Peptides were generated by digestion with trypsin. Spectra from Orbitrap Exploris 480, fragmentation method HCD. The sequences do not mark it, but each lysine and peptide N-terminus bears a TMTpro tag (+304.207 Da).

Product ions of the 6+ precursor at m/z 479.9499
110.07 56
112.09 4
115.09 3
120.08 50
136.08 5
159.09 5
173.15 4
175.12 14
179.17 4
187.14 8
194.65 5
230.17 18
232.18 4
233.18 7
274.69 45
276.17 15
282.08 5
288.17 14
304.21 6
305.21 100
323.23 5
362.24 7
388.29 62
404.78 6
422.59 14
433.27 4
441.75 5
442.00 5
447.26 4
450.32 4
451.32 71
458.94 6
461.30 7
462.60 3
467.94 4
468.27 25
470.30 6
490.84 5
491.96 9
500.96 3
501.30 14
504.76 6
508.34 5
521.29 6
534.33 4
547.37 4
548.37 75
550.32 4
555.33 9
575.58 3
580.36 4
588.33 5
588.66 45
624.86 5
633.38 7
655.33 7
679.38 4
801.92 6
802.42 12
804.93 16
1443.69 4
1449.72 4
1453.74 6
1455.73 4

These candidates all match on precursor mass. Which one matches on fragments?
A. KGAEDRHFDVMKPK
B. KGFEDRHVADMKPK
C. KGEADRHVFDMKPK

Answer: C (KGEADRHVFDMKPK). For the b and y ions, the match counts are 9 for A, 7 for B and 11 for C.

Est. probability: 95%
Fragment assignments:
immonium H	110.07
immonium R-NH3	112.09
immonium F	120.08
y2++	274.69
whole tag	305.21
b6+++	422.59
y1	451.32
b7+++	468.27
y3++	490.84
b8+++	501.30
y2	548.37
b9+++	550.32
b5++	555.33
b10+++	588.66
b6-NH3++	624.86
b6++	633.38
int DMK	679.38